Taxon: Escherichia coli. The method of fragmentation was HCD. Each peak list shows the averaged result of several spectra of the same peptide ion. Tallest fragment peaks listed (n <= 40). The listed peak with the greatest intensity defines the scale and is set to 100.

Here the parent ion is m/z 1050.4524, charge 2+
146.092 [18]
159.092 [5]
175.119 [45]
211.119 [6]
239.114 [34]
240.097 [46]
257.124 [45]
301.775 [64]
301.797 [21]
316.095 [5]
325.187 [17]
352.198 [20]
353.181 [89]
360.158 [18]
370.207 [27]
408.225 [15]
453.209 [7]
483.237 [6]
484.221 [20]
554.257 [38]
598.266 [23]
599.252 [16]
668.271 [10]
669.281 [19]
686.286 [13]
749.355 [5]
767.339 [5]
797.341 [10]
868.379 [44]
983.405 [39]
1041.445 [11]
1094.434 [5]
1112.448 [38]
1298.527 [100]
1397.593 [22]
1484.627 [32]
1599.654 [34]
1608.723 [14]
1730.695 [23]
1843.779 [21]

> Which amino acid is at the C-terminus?
It is arginine (R).

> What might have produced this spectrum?
QQLMDSVWEDAQDTYDR
Reliability: 99%
Not ruled out: none

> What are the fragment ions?
ion	m/z
imm W	159.092
y1	175.119
b2-H2O	239.114
b2-NH3	240.097
b2	257.124
b3-H2O	352.198
b3-NH3	353.181
int. LMD	360.158
b3	370.207
y3	453.209
b4-H2O	483.237
b4-NH3	484.221
y4	554.257
b5-H2O	598.266
b5-NH3	599.252
y5	669.281
b6-NH3	686.286
y6	797.341
y7	868.379
y8	983.405
precursor-H2O^2	1041.445
y9-H2O	1094.434
y9	1112.448
y10	1298.527
y11	1397.593
y12	1484.627
y13	1599.654
y14	1730.695
y15	1843.779

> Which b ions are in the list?
b2 and b3.